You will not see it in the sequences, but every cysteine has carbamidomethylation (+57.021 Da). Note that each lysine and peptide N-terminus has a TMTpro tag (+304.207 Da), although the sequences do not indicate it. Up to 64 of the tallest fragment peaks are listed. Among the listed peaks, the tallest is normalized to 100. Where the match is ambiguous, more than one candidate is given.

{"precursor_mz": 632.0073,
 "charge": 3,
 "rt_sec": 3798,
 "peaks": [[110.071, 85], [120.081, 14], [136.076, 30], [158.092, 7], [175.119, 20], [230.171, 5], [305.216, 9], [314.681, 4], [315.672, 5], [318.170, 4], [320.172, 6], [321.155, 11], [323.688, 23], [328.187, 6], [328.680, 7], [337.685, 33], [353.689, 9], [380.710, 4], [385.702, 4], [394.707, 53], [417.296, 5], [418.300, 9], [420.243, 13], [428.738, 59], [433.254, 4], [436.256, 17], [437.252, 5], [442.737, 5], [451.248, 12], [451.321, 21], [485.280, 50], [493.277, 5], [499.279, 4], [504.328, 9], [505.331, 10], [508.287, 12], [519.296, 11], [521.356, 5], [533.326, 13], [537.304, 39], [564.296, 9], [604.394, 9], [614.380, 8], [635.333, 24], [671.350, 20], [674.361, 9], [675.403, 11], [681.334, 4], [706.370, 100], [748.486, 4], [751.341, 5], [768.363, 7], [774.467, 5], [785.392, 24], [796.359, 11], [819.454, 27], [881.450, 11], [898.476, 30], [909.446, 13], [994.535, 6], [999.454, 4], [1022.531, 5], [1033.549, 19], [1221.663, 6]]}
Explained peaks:
451.321 y1
748.486 y4
420.243 b1
999.454 b6
120.081 F immonium
305.216 intact tag
Likeliest peptide: DFSESEFPSIK
Chance of being right: 55%
Precursor neutral mass: 1893.000 Da

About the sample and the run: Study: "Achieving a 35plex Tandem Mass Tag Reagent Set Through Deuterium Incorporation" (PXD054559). Organism of origin: Homo sapiens. Cell lysis in 8 M urea/EPPS, reduction (TCEP), alkylation (iodoacetamide), chloroform-methanol precipitation, Lys-C/trypsin digestion, TMTpro/TMTproD labelling with bridge channel, pooling, Sep-Pak desalting; Orbitrap Exploris 480 / Eclipse LC-MS/MS. Conditions of this sample: material: cells. Digestion enzyme: trypsin. Tandem mass spectra were obtained by HCD.